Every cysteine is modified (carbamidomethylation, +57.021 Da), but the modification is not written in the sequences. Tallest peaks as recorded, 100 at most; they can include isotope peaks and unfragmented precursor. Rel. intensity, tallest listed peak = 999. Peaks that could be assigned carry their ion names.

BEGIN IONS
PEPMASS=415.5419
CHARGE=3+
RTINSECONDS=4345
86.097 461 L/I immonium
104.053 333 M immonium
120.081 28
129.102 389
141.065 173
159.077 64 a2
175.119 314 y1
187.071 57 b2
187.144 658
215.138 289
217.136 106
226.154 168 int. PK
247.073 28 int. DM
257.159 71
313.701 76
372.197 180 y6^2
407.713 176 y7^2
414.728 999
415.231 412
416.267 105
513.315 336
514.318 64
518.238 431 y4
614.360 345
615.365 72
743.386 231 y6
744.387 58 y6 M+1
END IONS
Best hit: ADMLAPKPMDR
Match confidence: very strong, 99%
Alternative assignments: n/a
Formula: C52H89N15O16S2; Calculated monoisotopic mass: 1243.6053 Da; Precursor mass error: -1.2 ppm; Intensity explained: 38%; Bond coverage: 5 of 10; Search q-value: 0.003; Species: Pseudomonas putida; Neutral mass: 1243.604 Da; Residues whose order the peaks leave open: A1-D2, M3-L4, P6-K7, P8-D10

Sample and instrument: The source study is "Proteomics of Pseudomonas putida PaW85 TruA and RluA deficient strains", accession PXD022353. Sample: Pseudomonas putida KT2440. Sample details: strain: PaW85 (KT2440 isogenic); material: whole cells; genotype: wild type; medium: M9 glucose + casamino acids; time: mid-log phase. The sample was digested using trypsin. MS instrument: LTQ Orbitrap XL.